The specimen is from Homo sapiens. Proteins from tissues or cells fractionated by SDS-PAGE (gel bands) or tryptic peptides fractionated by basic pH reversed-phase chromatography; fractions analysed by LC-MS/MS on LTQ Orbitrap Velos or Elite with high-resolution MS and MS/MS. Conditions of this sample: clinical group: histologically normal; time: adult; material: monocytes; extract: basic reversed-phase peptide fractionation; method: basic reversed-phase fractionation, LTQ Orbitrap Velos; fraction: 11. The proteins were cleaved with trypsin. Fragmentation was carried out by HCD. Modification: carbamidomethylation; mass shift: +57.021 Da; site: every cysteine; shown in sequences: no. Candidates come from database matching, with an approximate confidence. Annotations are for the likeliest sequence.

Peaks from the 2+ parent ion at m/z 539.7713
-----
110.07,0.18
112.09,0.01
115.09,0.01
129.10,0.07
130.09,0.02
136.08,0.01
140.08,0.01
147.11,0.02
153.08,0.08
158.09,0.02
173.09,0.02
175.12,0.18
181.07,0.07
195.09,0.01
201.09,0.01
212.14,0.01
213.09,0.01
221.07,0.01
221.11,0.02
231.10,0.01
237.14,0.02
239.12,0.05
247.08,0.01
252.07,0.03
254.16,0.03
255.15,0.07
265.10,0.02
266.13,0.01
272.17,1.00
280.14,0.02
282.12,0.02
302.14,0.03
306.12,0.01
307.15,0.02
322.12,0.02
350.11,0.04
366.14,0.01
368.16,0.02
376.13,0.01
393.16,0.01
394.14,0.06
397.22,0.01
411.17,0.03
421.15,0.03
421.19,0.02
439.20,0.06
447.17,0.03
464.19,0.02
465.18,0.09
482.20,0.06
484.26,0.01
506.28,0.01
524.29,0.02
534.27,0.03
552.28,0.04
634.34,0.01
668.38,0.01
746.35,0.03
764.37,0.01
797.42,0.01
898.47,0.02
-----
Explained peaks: 272.17 = y2; 110.07 = imm H; 175.12 = y1; 153.08 = a1; 255.15 = y2-NH3; 181.07 = b1; 482.20 = b4; 302.14 = int(TEA); 411.17 = b3; 254.16 = y2-H2O; 282.12 = b2; 898.47 = y8; 173.09 = int(EA-CO); 158.09 = y1-NH3; 464.19 = b4-H2O; 668.38 = y6; 393.16 = b3-H2O; 797.42 = y7; 201.09 = int(EA); 213.09 = int(PD); 484.26 = y4; 112.09 = imm R-NH3; 231.10 = int(TE)
Match: (+43.01)-HTEAIPDPR
Estimated confidence: strong, 90%
PTMs: carbamylation on the N-terminus; Intensity explained: 67%; From protein: Sarcoplasmic/endoplasmic reticulum calcium ATPase 3 (ATP2A3, Q93084); Location: 190-198; Protein's organism: Homo sapiens; Measured neutral mass: 1077.528 Da